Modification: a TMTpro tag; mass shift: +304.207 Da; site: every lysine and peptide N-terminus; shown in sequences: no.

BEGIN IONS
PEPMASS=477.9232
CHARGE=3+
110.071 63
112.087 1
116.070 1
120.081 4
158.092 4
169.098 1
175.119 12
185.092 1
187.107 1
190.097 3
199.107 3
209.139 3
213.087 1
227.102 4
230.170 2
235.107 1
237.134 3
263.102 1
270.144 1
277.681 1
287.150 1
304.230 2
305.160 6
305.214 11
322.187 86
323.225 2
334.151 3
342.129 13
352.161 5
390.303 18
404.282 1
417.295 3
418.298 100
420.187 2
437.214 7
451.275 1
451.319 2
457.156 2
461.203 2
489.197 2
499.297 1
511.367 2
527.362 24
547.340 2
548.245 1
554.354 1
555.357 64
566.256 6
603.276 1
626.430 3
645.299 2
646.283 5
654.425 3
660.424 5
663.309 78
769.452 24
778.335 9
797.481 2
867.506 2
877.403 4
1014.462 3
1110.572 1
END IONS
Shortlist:
- LHVDPEN(deam)FR (99%)
Calculated monoisotopic mass: 1430.7479 Da; Precursor mass error: -0.1 ppm; Bond coverage: 8 of 8; Neutral mass: 1430.748 Da; Order not fixed by the main ion series: none
Ions assigned: b1 (418.298) | y2 (322.187) | y5 (663.309) | b2 (555.357) | imm H (110.071) | b4 (769.452) | a2 (527.362) | a1 (390.303) | int(DPE) (342.129) | y1 (175.119) | cleaved tag (305.214) | y6 (778.335) | y3 (437.214) | y2-NH3 (305.160) | y4 (566.256) | int(HVD) (352.161) | y5-NH3 (646.283) | imm F (120.081) | y7 (877.403) | y1-NH3 (158.092) | int(PE) (227.102) | int(HV-CO) (209.139) | a3 (626.430) | int(PE-CO) (199.107) | b3 (654.425) | int(HV) (237.134) | y8 (1014.462) | int(DPEN(deam)) (457.156) | y5-H2O (645.299) | y3-NH3 (420.187) | int(PEN(deam)F) (489.197) | y4-H2O (548.245) | b7 (1110.572) | int(N(deam)F-CO) (235.107) | int(DP) (213.087) | int(DP-CO) (185.092) | imm R-NH3 (112.087) | int(N(deam)F) (263.102)

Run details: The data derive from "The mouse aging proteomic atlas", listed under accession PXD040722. The sample comes from Mus musculus. Experimental condition: strain: C57BL/6J; genotype: wild type; mixed in run: ages 6, 15, 24 and 30 months. Digestion: trypsin. For these measurements the instrument was Orbitrap Fusion Lumos.